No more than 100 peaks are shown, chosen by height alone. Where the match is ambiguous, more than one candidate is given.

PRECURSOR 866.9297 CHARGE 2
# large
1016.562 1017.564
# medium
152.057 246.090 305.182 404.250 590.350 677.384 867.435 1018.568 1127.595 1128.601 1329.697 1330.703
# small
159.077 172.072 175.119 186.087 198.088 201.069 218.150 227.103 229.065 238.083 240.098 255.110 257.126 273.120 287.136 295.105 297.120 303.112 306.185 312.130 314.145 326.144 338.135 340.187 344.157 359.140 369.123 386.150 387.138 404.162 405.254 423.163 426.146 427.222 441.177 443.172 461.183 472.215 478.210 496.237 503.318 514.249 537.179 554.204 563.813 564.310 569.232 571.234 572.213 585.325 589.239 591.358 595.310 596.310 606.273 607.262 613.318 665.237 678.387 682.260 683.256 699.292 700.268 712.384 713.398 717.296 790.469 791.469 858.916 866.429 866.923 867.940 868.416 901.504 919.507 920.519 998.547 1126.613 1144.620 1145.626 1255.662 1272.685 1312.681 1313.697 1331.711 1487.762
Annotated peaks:
* 1016.562 = y(10)
* 1017.564 = y(10)+i
* 305.182 = y(3)
* 1018.568 = y(10)+2i
* 404.250 = y(4)
* 677.384 = y(7)
* 1127.595 = y(11)-NH3
* 246.090 = b(2)
* 1329.697 = y(13)
* 590.350 = y(6)
* 1128.601 = y(11)-NH3+i
* 1330.703 = y(13)+i
* 303.112 = b(3)
* 227.103 = internal PE
* 186.087 = internal GQ
* 790.469 = y(8)
* 340.187 = internal PEL
* 572.213 = b(6)-NH3
* 1144.620 = y(11)
* 589.239 = b(6)
* 613.318 = internal PELSSV
* 717.296 = b(7)
* 218.150 = y(2)
* 1145.626 = y(11)+i
* 404.162 = b(4)
* 678.387 = y(7)+i
* 700.268 = b(7)-NH3
* 503.318 = y(5)
* 314.145 = internal GQQ
* 344.157 = internal GTGQ
* 1126.613 = y(11)-H2O
* 287.136 = internal TGQ
* 386.150 = b(4)-H2O
* 461.183 = b(5)
* 919.507 = y(9)
* 791.469 = y(8)+i
* 443.172 = b(5)-H2O
* 699.292 = b(7)-H2O
* 571.234 = b(6)-H2O
* 306.185 = y(3)+i
* 427.222 = internal PELS
* 998.547 = y(10)-H2O
* 159.077 = internal GT
* 257.126 = internal QQ
* 255.110 = internal NGT-H2O
* 229.065 = b(2)-NH3
* 514.249 = internal PELSS
* 1272.685 = y(12)
* 387.138 = b(4)-NH3
* 563.813 = y(11)-H2O²⁺
* 1487.762 = y(15)
* 172.072 = internal NG
* 1331.711 = y(13)+2i
* 405.254 = y(4)+i
* 591.358 = y(6)+i
* 273.120 = internal NGT
* 1255.662 = y(12)-NH3
* 564.310 = y(11)-H2O²⁺+i
* 1312.681 = y(13)-NH3
* 901.504 = y(9)-H2O
* 866.923 = precursor²⁺
Proposed sequence: MNGTGQQPELSSVVSAK (0.99)
PTMs: none; Chemical formula: C71H121N21O27S; Theoretical neutral mass: 1731.8461 Da; Precursor mass error: -0.8 ppm; Share of listed intensity explained: 75%; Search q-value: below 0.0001; Protein: ABC transporter, ATP-binding protein (SPO1785, Q5LSI3); Location: 1-17; Order not shown by the fragments: M1-N2, A16-K17

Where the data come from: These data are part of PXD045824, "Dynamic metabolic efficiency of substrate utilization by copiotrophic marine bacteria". The study's record names Alteromonas macleodii and Ruegeria pomeroyi DSS-3. Sample conditions: strain: DSS-3; material: cells; medium: glucose + acetate. The proteins had been digested by trypsin. For these measurements the instrument was Orbitrap Fusion.